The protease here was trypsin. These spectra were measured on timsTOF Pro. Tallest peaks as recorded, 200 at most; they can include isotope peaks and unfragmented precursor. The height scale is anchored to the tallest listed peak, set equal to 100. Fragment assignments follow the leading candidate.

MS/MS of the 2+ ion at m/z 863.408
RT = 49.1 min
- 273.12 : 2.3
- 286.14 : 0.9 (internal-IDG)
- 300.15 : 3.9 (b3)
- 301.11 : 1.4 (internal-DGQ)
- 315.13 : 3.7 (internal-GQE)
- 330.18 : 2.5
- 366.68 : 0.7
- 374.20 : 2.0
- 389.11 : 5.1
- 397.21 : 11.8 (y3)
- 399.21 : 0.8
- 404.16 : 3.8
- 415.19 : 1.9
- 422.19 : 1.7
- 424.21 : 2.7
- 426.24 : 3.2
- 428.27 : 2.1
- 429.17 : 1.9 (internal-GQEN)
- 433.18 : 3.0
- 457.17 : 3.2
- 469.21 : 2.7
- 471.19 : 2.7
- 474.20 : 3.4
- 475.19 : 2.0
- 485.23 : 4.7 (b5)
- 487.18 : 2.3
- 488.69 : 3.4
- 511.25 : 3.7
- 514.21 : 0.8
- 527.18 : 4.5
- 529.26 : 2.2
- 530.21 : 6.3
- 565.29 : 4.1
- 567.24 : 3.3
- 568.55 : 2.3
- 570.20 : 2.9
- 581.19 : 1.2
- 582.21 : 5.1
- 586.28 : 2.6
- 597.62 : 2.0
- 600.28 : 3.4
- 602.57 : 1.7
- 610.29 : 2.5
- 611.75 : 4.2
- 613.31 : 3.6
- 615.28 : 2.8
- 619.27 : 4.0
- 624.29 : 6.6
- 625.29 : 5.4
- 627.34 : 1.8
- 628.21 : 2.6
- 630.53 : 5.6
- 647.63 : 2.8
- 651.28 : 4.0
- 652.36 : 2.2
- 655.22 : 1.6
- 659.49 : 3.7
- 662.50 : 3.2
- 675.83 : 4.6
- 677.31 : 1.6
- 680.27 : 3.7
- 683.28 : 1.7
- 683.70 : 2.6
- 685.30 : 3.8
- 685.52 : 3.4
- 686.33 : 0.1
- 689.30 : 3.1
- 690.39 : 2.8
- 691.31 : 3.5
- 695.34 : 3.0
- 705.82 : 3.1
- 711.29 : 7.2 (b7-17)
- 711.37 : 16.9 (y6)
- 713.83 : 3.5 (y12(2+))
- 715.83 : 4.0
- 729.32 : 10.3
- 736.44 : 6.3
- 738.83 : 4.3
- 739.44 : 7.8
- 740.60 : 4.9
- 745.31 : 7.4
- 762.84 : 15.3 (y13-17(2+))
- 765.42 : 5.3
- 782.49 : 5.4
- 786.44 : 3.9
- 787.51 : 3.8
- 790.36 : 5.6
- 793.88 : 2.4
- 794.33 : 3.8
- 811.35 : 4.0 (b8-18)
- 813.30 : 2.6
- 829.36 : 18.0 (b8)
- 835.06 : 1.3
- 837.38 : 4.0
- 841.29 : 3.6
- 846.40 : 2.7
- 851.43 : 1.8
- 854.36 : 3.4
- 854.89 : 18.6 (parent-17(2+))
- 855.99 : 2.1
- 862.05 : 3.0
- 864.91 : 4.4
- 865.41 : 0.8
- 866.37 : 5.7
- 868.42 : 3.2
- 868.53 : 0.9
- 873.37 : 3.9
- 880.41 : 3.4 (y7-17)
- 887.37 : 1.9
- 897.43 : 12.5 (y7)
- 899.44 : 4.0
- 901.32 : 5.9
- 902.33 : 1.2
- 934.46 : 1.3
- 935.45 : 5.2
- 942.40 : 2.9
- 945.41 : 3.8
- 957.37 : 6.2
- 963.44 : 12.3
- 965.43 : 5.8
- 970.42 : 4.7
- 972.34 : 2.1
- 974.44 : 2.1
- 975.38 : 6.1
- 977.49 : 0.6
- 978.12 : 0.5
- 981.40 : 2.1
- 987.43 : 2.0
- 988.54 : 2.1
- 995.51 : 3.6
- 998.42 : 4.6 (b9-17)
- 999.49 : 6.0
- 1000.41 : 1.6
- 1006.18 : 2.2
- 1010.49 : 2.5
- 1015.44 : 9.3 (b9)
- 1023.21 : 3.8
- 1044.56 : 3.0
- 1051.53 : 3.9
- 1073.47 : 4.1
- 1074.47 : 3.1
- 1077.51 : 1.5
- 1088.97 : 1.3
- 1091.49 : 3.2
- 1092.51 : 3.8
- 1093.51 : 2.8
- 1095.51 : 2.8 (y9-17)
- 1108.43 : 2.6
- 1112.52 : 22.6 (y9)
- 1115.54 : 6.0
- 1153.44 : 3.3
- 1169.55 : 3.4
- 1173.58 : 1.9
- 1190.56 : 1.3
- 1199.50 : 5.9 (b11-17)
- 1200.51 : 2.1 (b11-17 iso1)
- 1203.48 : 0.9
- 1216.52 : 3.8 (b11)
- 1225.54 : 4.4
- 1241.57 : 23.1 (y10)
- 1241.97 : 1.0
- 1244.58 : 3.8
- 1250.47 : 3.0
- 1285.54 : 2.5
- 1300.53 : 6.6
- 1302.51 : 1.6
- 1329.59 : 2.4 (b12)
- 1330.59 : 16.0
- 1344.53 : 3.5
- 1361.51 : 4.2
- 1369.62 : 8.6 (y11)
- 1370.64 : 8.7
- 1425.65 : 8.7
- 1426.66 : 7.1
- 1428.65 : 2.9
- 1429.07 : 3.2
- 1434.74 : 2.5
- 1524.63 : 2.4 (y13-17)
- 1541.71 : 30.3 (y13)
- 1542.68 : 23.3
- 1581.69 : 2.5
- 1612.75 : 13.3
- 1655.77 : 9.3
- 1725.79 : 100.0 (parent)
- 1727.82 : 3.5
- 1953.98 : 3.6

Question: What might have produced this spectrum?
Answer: AIDGQENTWSNIYSK
Confidence: 99%
Other possibilities: nothing close

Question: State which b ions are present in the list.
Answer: b3, b5, b8, b9, b11 and b12.